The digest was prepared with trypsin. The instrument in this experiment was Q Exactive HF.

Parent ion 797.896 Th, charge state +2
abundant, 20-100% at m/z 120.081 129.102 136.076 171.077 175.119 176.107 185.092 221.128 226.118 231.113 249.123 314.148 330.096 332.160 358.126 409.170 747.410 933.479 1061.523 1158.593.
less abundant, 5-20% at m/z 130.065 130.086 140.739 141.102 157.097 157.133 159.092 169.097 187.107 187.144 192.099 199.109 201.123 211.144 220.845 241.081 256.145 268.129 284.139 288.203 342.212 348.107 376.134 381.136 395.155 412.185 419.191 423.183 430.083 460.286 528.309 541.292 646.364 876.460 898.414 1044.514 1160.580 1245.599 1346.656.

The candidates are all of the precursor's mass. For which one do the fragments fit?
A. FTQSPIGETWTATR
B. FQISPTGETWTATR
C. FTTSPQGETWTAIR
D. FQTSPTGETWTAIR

Which one? C, FTTSPQGETWTAIR. Matched b and y ion counts: 3 for A, 1 for B, 12 for C and 7 for D.

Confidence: 0.99
Fragment matches: 1158.593 = y10, 120.081 = imm F, 933.479 = y8, 226.118 = internal PQ, 221.128 = a2, 747.410 = y6, 231.113 = b2-H2O, 175.119 = y1, 185.092 = internal SP, 249.123 = b2, 1061.523 = y9, 332.160 = b3-H2O, 1346.656 = y12, 460.286 = y4, 419.191 = b4-H2O, 1245.599 = y11, 1044.514 = y9-NH3, 876.460 = y7, 646.364 = y5, 157.097 = internal SP-CO, 288.203 = y2, 412.185 = internal PQGE, 159.092 = imm W, 342.212 = y3-NH3